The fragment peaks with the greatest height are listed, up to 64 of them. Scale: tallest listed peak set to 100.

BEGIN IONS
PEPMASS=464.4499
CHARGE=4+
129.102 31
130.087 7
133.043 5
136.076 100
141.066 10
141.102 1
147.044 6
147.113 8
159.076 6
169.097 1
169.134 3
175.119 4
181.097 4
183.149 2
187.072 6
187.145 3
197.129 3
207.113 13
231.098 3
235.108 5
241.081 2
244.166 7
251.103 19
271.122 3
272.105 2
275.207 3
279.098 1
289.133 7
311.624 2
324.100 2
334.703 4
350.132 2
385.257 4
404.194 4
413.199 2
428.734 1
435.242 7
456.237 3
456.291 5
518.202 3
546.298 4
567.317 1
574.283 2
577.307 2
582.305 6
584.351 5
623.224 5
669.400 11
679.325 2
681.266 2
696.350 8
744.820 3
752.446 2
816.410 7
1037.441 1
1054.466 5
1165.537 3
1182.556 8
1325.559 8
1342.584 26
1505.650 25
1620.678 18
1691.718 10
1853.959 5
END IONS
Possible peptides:
* YADYC(cam)KNDENFC(cam)KK (99%)
Modified residues: carbamidomethylation on C5 and carbamidomethylation on C12
Elemental formula: C79H115N21O27S2
Calculated monoisotopic mass: 1853.7713 Da
Explained intensity: 75%
Species: Nematostella vectensis
Observed mass: 1853.770 Da
Annotated peaks:
| m/z | ion |
|---|---|
| 147.113 | y1 |
| 275.207 | y2 |
| 435.242 | y3 |
| 582.305 | y4 |
| 696.350 | y5 |
| 413.199 | y6++ |
| 1054.466 | y8 |
| 1182.556 | y9 |
| 1342.584 | y10 |
| 1505.650 | y11 |
| 1620.678 | y12 |
| 1691.718 | y13 |
| 235.108 | b2 |
| 350.132 | b3 |
| 129.102 | y1-H2O |
| 130.087 | y1-NH3 |
| 679.325 | y5-NH3 |
| 404.194 | y6-H2O++ |
| 1037.441 | y8-NH3 |
| 1165.537 | y9-NH3 |
| 1325.559 | y10-NH3 |
| 744.820 | y11-NH3++ |
| 207.113 | a2 |
| 159.076 | int AD-CO |
| 187.072 | int AD |
| 251.103 | int DY-CO |
| 279.098 | int DY |
| 289.133 | int C(cam)K |
| 324.100 | int YC(cam) |
| 518.202 | int C(cam)KND |
| 133.043 | imm C(cam) |
| 136.076 | imm Y |

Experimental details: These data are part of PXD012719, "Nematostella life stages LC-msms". The biological material was derived from Nematostella vectensis. The proteins were cleaved with trypsin. The measurements were made on Q Exactive. Where isotope peaks gave a fragment's charge, it was converted to its singly charged m/z.